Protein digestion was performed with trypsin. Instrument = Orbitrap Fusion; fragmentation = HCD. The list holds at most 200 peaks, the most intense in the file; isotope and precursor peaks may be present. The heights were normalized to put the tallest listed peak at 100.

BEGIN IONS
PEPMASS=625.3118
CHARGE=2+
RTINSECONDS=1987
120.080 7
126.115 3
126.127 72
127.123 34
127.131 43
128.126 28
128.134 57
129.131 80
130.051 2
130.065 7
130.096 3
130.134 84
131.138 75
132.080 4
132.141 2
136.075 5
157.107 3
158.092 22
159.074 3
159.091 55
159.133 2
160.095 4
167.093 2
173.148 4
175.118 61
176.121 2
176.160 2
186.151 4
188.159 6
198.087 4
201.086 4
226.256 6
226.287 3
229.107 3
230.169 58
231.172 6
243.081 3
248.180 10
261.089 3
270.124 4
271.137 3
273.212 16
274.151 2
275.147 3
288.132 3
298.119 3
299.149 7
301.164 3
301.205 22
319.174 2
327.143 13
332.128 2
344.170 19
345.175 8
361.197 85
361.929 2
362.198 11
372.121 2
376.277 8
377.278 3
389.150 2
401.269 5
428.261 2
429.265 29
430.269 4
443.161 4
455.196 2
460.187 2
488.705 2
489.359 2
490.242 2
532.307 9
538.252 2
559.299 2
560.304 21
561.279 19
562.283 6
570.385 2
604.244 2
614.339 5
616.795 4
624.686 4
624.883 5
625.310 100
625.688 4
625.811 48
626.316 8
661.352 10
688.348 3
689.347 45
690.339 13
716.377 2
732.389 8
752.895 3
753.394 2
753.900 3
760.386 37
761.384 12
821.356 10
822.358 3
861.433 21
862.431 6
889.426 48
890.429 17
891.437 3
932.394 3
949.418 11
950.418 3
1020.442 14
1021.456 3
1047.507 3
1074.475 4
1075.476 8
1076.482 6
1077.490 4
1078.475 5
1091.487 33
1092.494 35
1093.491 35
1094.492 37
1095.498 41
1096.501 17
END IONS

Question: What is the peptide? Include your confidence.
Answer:
- [TMT6plex]-AQMEAEWR	0.99

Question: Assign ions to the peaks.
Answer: 126.115 -> reporter ion, 126.127 -> reporter ion, 127.123 -> reporter ion, 127.131 -> reporter ion, 128.126 -> reporter ion, 128.134 -> reporter ion, 129.131 -> reporter ion, 130.134 -> reporter ion, 131.138 -> reporter ion, 132.141 -> reporter ion+i, 157.107 -> y1-18, 158.092 -> y1-17, 159.091 -> imm W, 160.095 -> imm W+i, 175.118 -> y1, 176.121 -> y1+i, 201.086 -> internal EA, 230.169 -> intact tag, 231.172 -> intact tag+i, 243.081 -> internal ME-18, 261.089 -> internal ME, 273.212 -> a1, 301.205 -> b1, 332.128 -> internal MEA, 344.170 -> y2-17, 345.175 -> y2-17+i, 361.197 -> y2, 362.198 -> y2+i, 389.150 -> internal QME, 401.269 -> a2, 429.265 -> b2, 430.269 -> b2+i, 460.187 -> internal QMEA, 490.242 -> y3, 532.307 -> a3, 560.304 -> b3, 561.279 -> y4, 562.283 -> y4+i, 616.795 -> parent-17^2, 625.310 -> parent^2, 625.811 -> parent^2+i, 626.316 -> parent^2+2i, 661.352 -> a4, 689.347 -> b4, 732.389 -> a5, 760.386 -> b5, 761.384 -> b5+i, 821.356 -> y6, 822.358 -> y6+i, 861.433 -> a6, 862.431 -> a6+i, 889.426 -> b6, 890.429 -> b6+i, 891.437 -> b6+2i, 932.394 -> y7-17, 949.418 -> y7, 950.418 -> y7+i

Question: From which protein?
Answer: UPF0488 protein C8orf33 (C8orf33, Q9H7E9), residues 168 to 175.

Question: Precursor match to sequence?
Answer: The error is -2.7 ppm, given a calculated m/z of 625.3135.

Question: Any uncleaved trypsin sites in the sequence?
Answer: Missed cleavages: none.

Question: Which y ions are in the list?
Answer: y1, y2, y3, y4, y6 and y7.